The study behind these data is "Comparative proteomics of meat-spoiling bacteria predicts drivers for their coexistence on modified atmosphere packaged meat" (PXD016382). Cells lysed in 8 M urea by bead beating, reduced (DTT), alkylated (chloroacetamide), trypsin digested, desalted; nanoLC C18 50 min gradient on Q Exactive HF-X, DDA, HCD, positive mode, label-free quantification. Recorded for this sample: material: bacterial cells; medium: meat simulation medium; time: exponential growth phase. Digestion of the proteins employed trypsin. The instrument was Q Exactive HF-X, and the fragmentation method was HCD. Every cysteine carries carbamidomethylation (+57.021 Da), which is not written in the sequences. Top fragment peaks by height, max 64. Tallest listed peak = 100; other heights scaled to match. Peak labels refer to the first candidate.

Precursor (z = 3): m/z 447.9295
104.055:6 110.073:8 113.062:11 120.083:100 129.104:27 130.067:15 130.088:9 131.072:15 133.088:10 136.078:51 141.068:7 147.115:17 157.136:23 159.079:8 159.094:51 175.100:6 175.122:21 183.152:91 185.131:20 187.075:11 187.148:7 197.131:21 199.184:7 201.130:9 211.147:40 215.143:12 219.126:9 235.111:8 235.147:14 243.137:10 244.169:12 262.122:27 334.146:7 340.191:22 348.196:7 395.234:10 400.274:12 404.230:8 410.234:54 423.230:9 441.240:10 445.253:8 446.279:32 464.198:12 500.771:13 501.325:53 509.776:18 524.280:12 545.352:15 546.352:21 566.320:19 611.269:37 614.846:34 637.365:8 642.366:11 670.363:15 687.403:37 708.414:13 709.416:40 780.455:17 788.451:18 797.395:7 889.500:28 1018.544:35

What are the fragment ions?
- 129.104: y1-H2O
- 130.088: y1-NH3
- 147.115: y1
- 159.094: W immonium
- 183.152: a2
- 211.147: b2
- 244.169: y2
- 340.191: int. PIE
- 400.274: y3
- 410.234: y10+++
- 441.240: int. PIET
- 445.253: y7++
- 500.771: y8-H2O++
- 501.325: y4
- 509.776: y8++
- 566.320: y9++
- 614.846: y10++
- 637.365: b6-H2O
- 687.403: y5
- 788.451: y6
- 889.500: y7
- 1018.544: y8

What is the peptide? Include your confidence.
IPIETTWTRPK
Confidence in the match: 0.99
Other possibilities: none close